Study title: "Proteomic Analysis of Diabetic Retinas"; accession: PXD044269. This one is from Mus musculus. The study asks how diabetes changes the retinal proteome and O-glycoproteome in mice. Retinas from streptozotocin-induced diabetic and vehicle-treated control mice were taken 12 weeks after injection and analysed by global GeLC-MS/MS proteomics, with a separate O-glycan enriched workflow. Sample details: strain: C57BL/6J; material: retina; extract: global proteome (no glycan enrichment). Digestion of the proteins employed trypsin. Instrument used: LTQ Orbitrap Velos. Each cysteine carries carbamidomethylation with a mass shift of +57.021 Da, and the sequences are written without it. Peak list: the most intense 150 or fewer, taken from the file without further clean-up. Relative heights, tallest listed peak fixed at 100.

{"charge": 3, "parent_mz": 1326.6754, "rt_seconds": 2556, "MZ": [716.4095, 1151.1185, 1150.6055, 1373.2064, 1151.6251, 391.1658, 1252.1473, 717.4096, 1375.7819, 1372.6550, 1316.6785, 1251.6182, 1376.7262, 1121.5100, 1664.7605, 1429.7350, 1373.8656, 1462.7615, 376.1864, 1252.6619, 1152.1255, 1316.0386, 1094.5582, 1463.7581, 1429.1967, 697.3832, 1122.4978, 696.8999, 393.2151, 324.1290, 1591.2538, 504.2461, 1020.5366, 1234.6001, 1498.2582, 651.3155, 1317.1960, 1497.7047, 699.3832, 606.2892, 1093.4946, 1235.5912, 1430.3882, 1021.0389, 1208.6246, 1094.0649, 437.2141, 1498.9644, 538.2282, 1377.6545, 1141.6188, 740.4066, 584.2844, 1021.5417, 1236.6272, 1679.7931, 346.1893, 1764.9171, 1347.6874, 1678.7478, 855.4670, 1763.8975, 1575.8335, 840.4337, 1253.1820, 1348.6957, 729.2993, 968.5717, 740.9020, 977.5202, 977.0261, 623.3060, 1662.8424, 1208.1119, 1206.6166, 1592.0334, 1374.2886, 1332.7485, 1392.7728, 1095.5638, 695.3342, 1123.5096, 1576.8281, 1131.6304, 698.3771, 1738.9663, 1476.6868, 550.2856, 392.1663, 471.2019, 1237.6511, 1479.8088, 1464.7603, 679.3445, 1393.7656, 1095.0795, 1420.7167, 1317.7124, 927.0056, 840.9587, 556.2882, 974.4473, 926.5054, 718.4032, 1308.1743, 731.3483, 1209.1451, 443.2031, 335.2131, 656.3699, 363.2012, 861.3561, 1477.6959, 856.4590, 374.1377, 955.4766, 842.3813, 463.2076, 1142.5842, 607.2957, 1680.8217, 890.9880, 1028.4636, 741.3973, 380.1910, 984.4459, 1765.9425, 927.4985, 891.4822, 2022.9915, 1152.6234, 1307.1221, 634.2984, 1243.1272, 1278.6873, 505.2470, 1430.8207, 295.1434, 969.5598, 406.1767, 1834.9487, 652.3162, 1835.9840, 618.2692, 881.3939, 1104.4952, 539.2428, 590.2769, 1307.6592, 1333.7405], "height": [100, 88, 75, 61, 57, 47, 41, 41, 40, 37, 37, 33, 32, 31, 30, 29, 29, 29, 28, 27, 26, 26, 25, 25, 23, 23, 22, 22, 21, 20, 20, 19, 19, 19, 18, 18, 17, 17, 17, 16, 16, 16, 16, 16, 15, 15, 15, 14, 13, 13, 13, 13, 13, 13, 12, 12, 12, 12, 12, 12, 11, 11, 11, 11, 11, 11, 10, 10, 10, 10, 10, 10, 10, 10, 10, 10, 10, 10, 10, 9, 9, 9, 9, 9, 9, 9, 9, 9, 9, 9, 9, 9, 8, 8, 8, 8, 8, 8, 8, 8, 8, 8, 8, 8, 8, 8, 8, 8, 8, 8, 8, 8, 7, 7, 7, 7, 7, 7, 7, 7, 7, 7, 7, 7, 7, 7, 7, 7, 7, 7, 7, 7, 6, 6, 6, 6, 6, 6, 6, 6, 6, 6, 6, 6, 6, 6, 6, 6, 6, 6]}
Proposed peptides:
1) LFDQFFGEHLLESDLFSTATSLSPFYLRPPSFLR: firm
Mods: none
Backbone bonds with an ion: 17 of 33
From protein: Alpha-crystallin B chain (Cryab, P23927)
Position in protein: 23-56
Residues whose order the peaks leave open: L1-D3, F6-E8, S13-D14, T20-L22, P24-R28, P29-R34
Fragment annotation: [(324.1290, "GEH internal"), (376.1864, "b3"), (380.1910, "EHL internal"), (437.2141, "GEHL internal"), (504.2461, "b4"), (505.2470, "b4 13C"), (538.2282, "FDQF internal"), (634.2984, "b5-17"), (651.3155, "b5"), (652.3162, "b5 13C"), (696.8999, "y11^2"), (699.3832, "y6-17"), (716.4095, "y6"), (717.4096, "y6 13C"), (740.4066, "y12^2"), (740.9020, "y12^2 13C"), (741.3973, "y12^2 13C2"), (855.4670, "y7-17"), (890.9880, "y15^2"), (891.4822, "y15^2 13C"), (926.5054, "y16^2"), (927.0056, "y16^2 13C"), (968.5717, "y8-17"), (977.0261, "y17^2"), (977.5202, "y17^2 13C"), (984.4459, "b8"), (1020.5366, "y18^2"), (1021.0389, "y18^2 13C"), (1021.5417, "y18^2 13C2"), (1094.0649, "y19^2"), (1094.5582, "y19^2 13C"), (1104.4952, "b9-17"), (1121.5100, "b9"), (1131.6304, "y9-17"), (1141.6188, "y20-18^2"), (1150.6055, "y20^2"), (1234.6001, "b10"), (1243.1272, "y22-17^2"), (1278.6873, "y10-17"), (1307.6592, "y23-17^2"), (1347.6874, "b11"), (1348.6957, "b11 13C"), (1392.7728, "y11"), (1393.7656, "y11 13C"), (1420.7167, "y25-17^2"), (1462.7615, "y12-17"), (1463.7581, "y12-17 13C"), (1464.7603, "y12-17 13C2"), (1476.6868, "b12"), (1477.6959, "b12 13C"), (1479.8088, "y12"), (1575.8335, "y13-17"), (1576.8281, "y13-17 13C"), (1678.7478, "b14"), (1763.8975, "b31-17^2"), (1834.9487, "y16-17")]